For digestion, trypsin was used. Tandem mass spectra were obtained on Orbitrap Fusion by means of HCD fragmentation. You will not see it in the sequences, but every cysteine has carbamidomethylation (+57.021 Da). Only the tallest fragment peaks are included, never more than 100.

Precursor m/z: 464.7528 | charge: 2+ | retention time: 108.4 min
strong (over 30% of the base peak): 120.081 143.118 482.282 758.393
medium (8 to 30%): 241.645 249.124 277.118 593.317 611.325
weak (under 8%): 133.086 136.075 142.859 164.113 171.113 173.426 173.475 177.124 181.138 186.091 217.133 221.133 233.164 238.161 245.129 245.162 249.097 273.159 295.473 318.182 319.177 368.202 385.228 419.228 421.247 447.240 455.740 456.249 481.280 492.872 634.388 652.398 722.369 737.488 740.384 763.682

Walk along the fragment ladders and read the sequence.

In neutral form, the 2+ precursor at m/z 464.7528 has a mass of 927.491 Da.

Beginning at water plus a proton (19.018), read the y ions from the C-terminus:
y1 181.138: +162.120 = R(+6.02)
y2 238.161: +57.023 = G
y3 385.228: +147.067 = F
y4 482.282: +97.054 = P
y5 611.325: +129.043 = E
y6 758.393: +147.068 = F
Going from the last y ion to the whole peptide (MH+): 170.11 = a gap that could be A + V, or G + L/I

The b series goes from the N-terminus, and its starting value is a proton (1.007):
b2 171.113: +170.106 = a gap that could be A + V, or G + L/I
b3 318.182: +147.069 = F

Reading, N- to C-terminus: [gap 170.106]FEPFGR(+6) (unresolved stretches are given as masses).

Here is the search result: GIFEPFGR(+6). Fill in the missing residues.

170.106 = GI (calculated 170.106)
Whole peptide: calculated 927.491 Da, measured 927.491.

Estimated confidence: near certain, 99%
What each peak is:
F immonium: 120.081
a2: 143.118
y1-NH3: 164.113
b2: 171.113
y1: 181.138
internal PF-CO: 217.133
y2-NH3: 221.133
y2: 238.161
y4++: 241.645
internal PF: 245.129
internal FE-CO: 249.124
internal FE: 277.118
b3: 318.182
y3-NH3: 368.202
y3: 385.228
y4: 482.282
y5-H2O: 593.317
y5: 611.325
y6-H2O: 740.384
y6: 758.393